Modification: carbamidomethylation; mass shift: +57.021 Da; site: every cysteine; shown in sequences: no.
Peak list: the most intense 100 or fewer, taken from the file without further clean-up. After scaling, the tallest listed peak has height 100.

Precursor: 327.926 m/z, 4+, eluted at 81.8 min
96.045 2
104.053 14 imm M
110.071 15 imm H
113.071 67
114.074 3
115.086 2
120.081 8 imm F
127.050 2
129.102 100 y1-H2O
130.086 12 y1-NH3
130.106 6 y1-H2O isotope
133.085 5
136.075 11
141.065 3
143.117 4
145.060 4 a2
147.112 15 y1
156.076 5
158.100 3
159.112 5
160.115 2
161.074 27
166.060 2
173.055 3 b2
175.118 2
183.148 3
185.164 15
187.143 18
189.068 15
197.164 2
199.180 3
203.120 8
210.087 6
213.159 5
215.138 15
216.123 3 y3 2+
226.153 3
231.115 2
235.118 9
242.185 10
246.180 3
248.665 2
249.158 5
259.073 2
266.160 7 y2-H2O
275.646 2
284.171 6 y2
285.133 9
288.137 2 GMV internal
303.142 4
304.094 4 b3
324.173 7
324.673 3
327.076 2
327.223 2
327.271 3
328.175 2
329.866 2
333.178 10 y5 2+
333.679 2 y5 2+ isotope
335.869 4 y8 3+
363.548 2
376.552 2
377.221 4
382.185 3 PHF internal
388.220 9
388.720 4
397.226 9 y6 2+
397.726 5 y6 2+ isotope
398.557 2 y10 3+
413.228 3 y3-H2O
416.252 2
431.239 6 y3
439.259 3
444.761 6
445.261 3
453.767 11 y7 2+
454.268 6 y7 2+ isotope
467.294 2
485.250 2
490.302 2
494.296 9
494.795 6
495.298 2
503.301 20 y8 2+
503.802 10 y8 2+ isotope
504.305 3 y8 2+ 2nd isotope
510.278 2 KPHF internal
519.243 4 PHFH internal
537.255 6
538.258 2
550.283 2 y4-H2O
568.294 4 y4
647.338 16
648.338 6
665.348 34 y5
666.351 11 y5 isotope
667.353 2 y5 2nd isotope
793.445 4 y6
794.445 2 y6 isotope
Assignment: N(+0.98)GMVLKPHFHK
Assignment confidence: confident, 99%
Competing matches: none in contention
Mods: deamidation on N1
Elemental formula: C60H93N17O14S
Calculated monoisotopic mass: 1307.6809 Da
Explained intensity: 48%
Bond coverage: 10 of 10
Protein: Large ribosomal subunit protein eL13 (RPL13, P26373)
Residues: 6-16
Observed mass: 1307.675 Da

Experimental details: The sample material stems from Homo sapiens. Sample conditions: material: glioblastoma cell line cells. The data were collected using HCD fragmentation.